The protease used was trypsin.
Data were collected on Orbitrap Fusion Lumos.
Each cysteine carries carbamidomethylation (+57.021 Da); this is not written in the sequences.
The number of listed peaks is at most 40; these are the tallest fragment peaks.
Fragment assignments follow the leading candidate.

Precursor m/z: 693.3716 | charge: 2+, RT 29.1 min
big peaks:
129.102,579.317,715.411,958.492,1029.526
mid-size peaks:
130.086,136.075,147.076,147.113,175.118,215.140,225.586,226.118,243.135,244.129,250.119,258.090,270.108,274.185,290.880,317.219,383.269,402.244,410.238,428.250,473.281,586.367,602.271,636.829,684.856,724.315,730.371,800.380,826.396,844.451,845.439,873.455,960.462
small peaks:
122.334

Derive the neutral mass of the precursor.
Result 1384.729 Da; calc: (m/z − 1.00728) × 2.

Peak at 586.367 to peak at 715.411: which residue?
Gap: 129.044 | Match: glutamate (E) | Residue mass: 129.043

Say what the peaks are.
175.12 -> y1; 215.14 -> int. EI-CO; 243.14 -> int. EI; 244.13 -> int. DK; 274.19 -> y2; 402.24 -> y3; 410.24 -> b4-H2O; 428.25 -> b4; 473.28 -> y4; 579.32 -> y10^2; 586.37 -> y5; 636.83 -> y11^2; 684.86 -> prec-NH3^2; 715.41 -> y6; 800.38 -> b7; 844.45 -> y7; 958.49 -> y8; 1029.53 -> y9

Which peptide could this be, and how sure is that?
LDKANEEIAQVR (secure, 99%)

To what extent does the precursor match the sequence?
Against the calculated m/z of 693.3728, the error is -1.7 ppm.